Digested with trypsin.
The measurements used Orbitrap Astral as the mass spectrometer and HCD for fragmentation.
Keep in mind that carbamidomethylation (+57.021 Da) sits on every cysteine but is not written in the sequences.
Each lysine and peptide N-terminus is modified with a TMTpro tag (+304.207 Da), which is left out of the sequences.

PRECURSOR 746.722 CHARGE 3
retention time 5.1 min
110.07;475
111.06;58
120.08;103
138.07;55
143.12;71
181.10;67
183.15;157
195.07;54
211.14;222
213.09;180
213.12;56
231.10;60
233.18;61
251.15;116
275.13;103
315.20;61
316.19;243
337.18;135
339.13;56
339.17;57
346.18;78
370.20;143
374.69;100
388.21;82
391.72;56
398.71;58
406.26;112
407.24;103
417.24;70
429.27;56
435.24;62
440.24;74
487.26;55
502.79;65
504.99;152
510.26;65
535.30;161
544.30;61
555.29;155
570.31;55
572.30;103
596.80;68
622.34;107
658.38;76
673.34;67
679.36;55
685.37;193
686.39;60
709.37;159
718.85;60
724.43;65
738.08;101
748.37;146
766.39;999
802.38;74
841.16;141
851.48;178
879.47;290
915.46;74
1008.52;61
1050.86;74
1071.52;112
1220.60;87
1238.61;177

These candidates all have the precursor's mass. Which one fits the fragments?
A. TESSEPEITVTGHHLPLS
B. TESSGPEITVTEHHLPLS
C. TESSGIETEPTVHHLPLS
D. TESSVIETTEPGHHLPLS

Best fit: C
Looking at matched b and y ions, we get 6 for A, 7 for B, 10 for C and 6 for D.

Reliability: very strong
Peaks accounted for: y(3)+ (316.19), y(4)+ (429.27), b(1)+ (406.26), b(2)+ (535.30), b(3)+ (622.34), b(4)+ (709.37), b(5)+ (766.39), b(6)+ (879.47), b(7)+ (1008.52), b(9)+ (1238.61), y(6)-H2O+ (685.37), b(5)-H2O+ (748.37), b(9)-H2O+ (1220.60), a(6)+ (851.48), int LP-CO (183.15), int LP (211.14), int ET-H2O (213.09), int ET (231.10), int HL (251.15), int HH (275.13), int HHL (388.21), int PTVH (435.24), int PTVHH (572.30), immonium H (110.07)